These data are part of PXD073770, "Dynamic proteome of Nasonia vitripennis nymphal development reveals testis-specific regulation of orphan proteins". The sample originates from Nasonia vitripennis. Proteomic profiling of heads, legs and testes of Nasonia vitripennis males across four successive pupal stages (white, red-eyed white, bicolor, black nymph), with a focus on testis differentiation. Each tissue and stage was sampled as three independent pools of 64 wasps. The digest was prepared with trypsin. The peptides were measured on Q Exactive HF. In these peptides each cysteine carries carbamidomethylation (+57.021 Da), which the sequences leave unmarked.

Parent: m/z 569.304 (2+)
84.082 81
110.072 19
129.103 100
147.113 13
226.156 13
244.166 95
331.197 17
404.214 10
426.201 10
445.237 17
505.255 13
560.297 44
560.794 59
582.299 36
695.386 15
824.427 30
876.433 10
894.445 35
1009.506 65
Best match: KGQEIHNSPK
Conf.: almost certain
Close rivals: nothing close
Mods: none
Molecular formula: C48H80N16O16
Theoretical neutral mass: 1136.5938 Da
Matched intensity: 100%
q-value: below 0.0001
Neutral mass: 1136.593 Da
Assigned peaks:
- y1, 147.11
- y2, 244.17
- y3, 331.20
- y4, 445.24
- y5, 582.30
- y6, 695.39
- y7, 824.43
- y9, 1009.51
- y9²⁺, 505.26
- b7²⁺, 404.21
- b8, 894.45
- y1-H2O, 129.10
- y2-H2O, 226.16
- b4-NH3, 426.20
- b8-H2O, 876.43
- parent-H2O²⁺, 560.30
- parent-NH3²⁺, 560.79
- imm(K-NH3), 84.08
- imm(H), 110.07